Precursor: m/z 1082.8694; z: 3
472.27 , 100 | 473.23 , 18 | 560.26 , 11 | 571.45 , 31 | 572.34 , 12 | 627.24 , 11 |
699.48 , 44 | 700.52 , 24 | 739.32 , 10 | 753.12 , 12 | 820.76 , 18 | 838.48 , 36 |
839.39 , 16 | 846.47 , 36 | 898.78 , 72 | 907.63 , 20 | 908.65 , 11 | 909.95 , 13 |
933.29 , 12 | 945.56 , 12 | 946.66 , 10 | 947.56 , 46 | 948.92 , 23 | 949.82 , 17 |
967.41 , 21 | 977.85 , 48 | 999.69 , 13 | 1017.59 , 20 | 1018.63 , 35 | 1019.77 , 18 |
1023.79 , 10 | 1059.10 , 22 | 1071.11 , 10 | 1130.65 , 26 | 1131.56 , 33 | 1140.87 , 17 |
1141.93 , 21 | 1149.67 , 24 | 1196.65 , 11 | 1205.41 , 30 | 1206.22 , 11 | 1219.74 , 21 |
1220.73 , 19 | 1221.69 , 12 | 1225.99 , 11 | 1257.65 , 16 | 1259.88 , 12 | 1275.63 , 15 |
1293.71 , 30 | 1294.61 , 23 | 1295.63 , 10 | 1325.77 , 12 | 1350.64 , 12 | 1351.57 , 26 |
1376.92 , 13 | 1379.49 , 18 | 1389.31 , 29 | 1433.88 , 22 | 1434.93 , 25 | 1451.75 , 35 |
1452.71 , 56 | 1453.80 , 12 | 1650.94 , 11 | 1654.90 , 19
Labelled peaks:
mz,ion
472.27,y4
473.23,y4+i
571.45,y5
572.34,y5+i
699.48,y6
700.52,y6+i
739.32,b6
838.48,b7
839.39,b7+i
846.47,y7
898.78,y16^2
947.56,y8
967.41,b8
977.85,y18^2
1018.63,y9
1019.77,y9+i
1130.65,b9
1131.56,y10
1140.87,y20^2
1205.41,y21^2
1259.88,y11
1275.63,b10-H2O
1293.71,b10
1294.61,b10+i
1350.64,b11
1376.92,y24^2
1379.49,b24-H2O^2
1451.75,b12
Call: MFDTLMVEYYGTPTPLQQLATFQVPEAR
Estimated confidence: secure, 99%
Could also be: -
Error: +2.7 ppm; Source protein: Ribosome-recycling factor (frr, U1GP17); Position in protein: 36-63; Protein's organism: Cutibacterium granulosum

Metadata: Sample origin: Cutibacterium granulosum DSM 20700. Protease used: trypsin. The peptide ions were fragmented by CID; the mass spectrometer was Orbitrap Fusion Lumos. Fragment masses are of low resolution, good to about 0.5 m/z.